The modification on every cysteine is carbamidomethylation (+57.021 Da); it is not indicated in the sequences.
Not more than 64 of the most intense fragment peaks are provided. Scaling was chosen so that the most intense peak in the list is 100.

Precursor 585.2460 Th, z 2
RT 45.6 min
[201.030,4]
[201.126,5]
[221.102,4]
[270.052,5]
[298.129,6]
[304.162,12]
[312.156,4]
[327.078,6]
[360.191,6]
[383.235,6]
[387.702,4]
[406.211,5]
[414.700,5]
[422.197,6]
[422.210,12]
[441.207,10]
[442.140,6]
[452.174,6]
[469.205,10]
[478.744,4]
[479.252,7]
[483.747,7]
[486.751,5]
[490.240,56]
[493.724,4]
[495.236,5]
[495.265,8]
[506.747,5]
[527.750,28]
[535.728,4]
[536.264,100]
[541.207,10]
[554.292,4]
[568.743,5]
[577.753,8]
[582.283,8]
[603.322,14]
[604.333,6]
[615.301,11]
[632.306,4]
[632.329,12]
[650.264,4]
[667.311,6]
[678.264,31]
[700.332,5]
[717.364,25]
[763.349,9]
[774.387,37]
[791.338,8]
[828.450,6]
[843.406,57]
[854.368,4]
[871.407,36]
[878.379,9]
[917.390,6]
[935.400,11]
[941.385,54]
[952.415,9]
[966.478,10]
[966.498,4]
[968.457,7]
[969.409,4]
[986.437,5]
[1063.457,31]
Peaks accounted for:
201.126,a2
304.162,y2
387.702,y6^2+
422.210,y7-H3PO4^2+
469.205,b5-H3PO4
478.744,y8-H3PO4^2+
490.240,y3
536.264,precursor-H3PO4^2+
582.283,b6-H3PO4
603.322,y4
700.332,y5-NH3
717.364,y5
774.387,y6
843.406,y7-H3PO4
941.385,y7
Proposed peptide: DLS[+79.9663]GNLWER [confident, 99%]
Modified residues: phosphorylation on S3; Molecular formula: C47H73N14O19P; Precursor error: -11.9 ppm; Intensity explained: 49%; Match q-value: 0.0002; Protein match: UDP-sugar transporter protein SLC35A5 (SLC35A5, Q9BS91); Measured neutral mass: 1168.477 Da

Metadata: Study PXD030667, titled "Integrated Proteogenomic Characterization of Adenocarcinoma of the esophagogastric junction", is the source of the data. Organism of origin: Homo sapiens. Protein cleavage by trypsin. The mass spectrometer was autoflex.